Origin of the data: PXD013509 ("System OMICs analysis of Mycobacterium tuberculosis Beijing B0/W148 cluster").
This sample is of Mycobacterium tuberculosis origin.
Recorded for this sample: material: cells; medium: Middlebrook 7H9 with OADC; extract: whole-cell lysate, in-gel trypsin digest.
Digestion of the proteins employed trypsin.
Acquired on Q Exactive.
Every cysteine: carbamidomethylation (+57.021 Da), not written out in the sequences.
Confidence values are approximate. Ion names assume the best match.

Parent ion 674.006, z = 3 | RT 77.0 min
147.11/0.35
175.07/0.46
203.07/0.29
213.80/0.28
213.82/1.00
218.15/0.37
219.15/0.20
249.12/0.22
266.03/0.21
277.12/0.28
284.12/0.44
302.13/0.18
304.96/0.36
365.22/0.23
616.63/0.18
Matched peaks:
m/z 147.11: y1
m/z 218.15: y2
m/z 365.22: y3
m/z 203.07: b2
m/z 302.13: b3
m/z 284.12: b3-H2O
m/z 175.07: a2
m/z 249.12: int FE-CO
m/z 277.12: int FE
Sequence: DSVFEQSALHDLEALFAK, fairly confident, 90%
Calculated mass: 2018.9949 Da | Intensity explained: 56% | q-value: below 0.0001 | Source protein: ESX-3 secretion system protein EccA3 (eccA3, P9WPI3) | Organism: Mycobacterium tuberculosis | Precursor neutral mass: 2018.996 Da | Order taken from the database: D1-S2, F4-L15